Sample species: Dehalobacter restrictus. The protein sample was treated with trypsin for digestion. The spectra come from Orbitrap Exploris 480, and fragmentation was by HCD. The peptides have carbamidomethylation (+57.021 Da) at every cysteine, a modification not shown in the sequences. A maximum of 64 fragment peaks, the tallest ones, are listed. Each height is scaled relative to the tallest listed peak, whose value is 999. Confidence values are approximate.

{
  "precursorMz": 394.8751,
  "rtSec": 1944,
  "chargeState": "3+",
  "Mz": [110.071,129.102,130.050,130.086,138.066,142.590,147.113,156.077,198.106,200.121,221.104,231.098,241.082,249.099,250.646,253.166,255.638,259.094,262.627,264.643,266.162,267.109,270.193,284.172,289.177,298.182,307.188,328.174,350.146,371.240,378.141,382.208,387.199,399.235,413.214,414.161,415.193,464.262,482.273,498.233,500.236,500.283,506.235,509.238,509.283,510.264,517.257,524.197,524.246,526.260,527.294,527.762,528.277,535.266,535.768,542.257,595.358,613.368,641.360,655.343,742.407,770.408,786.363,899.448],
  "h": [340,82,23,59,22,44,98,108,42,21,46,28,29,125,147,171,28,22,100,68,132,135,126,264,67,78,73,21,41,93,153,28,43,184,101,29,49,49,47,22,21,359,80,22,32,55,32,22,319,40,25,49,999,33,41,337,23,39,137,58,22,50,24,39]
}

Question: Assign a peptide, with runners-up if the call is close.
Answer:
* LREEIEEHK (confidence 99%)

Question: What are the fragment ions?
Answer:
528.277	b4
500.283	a4
110.071	immonium H
542.257	y4
524.246	y4-H2O
284.172	y2
399.235	b3
253.166	b2-NH3
641.360	b5
267.109	int. EH
266.162	y2-H2O
270.193	b2
249.099	int. EH-H2O
413.214	y3
262.627	y4-H2O^2+
147.113	y1
371.240	a3
129.102	y1-H2O
264.643	b4^2+
130.086	y1-NH3
655.343	y5
510.264	b4-H2O
770.408	b6
415.193	int. REE
142.590	y2^2+
198.106	y3-H2O^2+
535.768	y8^2+ 13C
526.260	y8-H2O^2+
613.368	a5
899.448	b7
535.266	y8^2+
241.082	int. EE-H2O
255.638	b4-H2O^2+
231.098	int. EE-CO
382.208	b3-NH3
742.407	a6
259.094	int. EE
509.238	int. IEEH
328.174	y5^2+
200.121	b3^2+